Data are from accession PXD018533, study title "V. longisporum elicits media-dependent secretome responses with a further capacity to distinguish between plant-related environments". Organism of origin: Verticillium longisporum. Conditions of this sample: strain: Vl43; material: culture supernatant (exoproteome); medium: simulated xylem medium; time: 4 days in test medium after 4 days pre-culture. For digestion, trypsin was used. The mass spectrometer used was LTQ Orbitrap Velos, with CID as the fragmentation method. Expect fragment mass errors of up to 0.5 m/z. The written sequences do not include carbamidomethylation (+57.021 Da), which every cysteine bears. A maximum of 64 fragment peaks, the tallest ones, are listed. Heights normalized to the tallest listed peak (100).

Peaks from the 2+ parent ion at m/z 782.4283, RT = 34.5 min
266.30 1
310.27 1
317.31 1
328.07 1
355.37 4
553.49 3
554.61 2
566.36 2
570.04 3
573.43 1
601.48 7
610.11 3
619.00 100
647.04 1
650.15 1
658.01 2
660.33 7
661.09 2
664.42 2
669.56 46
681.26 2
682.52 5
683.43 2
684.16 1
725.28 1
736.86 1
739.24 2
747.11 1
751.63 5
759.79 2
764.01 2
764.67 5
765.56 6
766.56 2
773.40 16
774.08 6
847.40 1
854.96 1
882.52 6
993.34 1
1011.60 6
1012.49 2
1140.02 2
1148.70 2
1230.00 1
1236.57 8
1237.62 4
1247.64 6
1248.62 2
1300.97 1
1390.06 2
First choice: LLTPQESIEHVAAR - near certain
Calculated mass: 1562.8417 Da; Precursor mass error: +0.3 ppm; Bonds covered: 3 of 13; Precursor neutral mass: 1562.842 Da
Peaks accounted for:
ion	m/z
y11-H2O++	610.11
y11++	619.00
y12++	669.56
b7-H2O	751.63
precursor-H2O++	773.40
y11	1236.57
y11 isotope	1237.62
b11	1247.64
b11 isotope	1248.62